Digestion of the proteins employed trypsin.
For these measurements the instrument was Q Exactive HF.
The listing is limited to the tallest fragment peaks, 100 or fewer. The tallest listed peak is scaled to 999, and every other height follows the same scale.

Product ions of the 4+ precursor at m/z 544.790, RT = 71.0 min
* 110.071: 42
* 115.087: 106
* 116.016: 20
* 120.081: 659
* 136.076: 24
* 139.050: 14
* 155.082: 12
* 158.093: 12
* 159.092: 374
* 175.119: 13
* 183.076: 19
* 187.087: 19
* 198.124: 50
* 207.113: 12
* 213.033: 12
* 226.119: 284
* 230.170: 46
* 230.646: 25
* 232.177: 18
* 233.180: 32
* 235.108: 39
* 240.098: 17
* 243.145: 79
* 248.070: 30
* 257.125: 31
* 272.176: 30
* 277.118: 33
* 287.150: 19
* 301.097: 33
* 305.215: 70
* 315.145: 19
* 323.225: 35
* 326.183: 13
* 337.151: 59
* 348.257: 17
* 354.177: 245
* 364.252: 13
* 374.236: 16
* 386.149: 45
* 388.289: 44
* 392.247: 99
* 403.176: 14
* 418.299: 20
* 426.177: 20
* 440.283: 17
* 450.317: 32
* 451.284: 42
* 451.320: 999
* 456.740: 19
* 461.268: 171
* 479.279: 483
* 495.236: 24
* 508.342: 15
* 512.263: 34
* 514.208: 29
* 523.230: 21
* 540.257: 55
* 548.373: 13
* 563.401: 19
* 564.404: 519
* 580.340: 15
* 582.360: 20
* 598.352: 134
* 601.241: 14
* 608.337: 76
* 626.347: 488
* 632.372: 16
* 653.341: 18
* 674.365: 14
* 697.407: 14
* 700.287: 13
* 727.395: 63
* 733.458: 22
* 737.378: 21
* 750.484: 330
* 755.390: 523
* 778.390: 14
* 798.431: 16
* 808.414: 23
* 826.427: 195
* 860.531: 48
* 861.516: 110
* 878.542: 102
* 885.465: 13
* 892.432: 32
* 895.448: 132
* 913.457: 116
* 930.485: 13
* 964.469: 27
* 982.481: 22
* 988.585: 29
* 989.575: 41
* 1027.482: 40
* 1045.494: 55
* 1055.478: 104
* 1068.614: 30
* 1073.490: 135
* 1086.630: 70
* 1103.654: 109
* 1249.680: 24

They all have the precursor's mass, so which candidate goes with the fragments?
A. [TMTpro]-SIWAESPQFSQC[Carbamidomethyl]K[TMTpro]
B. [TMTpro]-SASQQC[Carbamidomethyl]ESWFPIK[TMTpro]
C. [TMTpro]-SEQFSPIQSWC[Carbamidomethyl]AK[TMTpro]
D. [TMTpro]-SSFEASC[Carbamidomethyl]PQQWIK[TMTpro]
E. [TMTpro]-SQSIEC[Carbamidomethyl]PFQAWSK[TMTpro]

Option: D; peptide: [TMTpro]-SSFEASC[Carbamidomethyl]PQQWIK[TMTpro].

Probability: 0.99
Peak annotations: 451.320 = y1; 120.081 = immonium F; 755.390 = b4; 564.404 = y2; 626.347 = b3; 479.279 = b2; 159.092 = immonium W; 750.484 = y3; 226.119 = internal-PQ; 354.177 = internal-PQQ; 826.427 = b5; 461.268 = b2-H2O; 1073.490 = b7; 598.352 = a3; 895.448 = b6-H2O; 913.457 = b6; 861.516 = y4-NH3; 1103.654 = y6; 1055.478 = b7-H2O; 878.542 = y4; 392.247 = b1; 608.337 = b3-H2O; 1086.630 = y6-NH3; 305.215 = intact tag; 727.395 = a4; 1045.494 = a7; 540.257 = internal-PQQW; 198.124 = internal-PQ-CO; 860.531 = y4-H2O; 386.149 = internal-C[Carbamidomethyl]PQ; 451.284 = a2; 989.575 = y5-NH3; 235.108 = internal-SF; 277.118 = internal-FE; 257.125 = internal-QQ; 248.070 = internal-SC[Carbamidomethyl]; 514.208 = internal-C[Carbamidomethyl]PQQ; 808.414 = b5-H2O; 733.458 = y3-NH3; 737.378 = b4-H2O; 315.145 = internal-QW; 287.150 = internal-QW-CO; 653.341 = internal-PQQWI; 798.431 = a5; 885.465 = a6; 364.252 = a1; 207.113 = internal-SF-CO